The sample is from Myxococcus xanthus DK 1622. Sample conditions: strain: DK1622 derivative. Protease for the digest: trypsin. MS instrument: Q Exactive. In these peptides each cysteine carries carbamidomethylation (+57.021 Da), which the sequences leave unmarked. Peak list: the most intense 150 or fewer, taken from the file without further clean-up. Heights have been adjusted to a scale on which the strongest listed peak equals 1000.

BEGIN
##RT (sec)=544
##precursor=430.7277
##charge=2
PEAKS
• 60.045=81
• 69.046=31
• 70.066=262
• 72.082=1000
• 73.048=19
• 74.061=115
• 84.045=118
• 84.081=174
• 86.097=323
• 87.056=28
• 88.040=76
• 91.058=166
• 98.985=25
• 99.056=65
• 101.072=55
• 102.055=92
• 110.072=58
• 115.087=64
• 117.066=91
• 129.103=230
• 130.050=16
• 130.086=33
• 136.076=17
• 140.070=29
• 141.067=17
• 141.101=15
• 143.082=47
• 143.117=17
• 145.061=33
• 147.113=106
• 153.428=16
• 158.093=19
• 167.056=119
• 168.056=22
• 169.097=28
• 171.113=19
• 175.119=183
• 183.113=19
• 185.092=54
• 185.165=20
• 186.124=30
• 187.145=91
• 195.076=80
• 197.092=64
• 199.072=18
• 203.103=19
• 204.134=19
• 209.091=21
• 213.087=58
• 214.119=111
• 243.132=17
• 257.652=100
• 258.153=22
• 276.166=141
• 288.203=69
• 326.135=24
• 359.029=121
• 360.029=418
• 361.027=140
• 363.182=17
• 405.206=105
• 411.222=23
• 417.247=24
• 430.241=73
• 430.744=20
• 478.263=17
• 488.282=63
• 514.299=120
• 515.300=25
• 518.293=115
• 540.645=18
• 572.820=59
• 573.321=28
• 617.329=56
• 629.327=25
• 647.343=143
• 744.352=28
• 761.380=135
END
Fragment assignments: 175.119 = y1 +R; 276.166 = y2 +T; 405.206 = y3 +E; 518.293 = y4 +L; 647.343 = y5 +E; 761.380 = y6 +N; 214.119 = b2 +VN; 158.093 = y1-NH3; 629.327 = y5-H2O; 744.352 = y6-NH3; 197.092 = b2-NH3; 326.135 = b3-NH3; 186.124 = a2; 72.082 = immonium V; 74.061 = immonium T; 84.045 = immonium E-H2O; 86.097 = immonium L/I; 87.056 = immonium N; 102.055 = immonium E
Proposed sequence: VNELETR
Confidence: almost certain, 99%
Elemental formula: C35H61N11O14; Mass error: +1.0 ppm; From protein: Protein translocase subunit SecA (secA, Q1D1H8); Position in protein: 28-34; Observed mass: 859.441 Da; Residues whose order the peaks leave open: none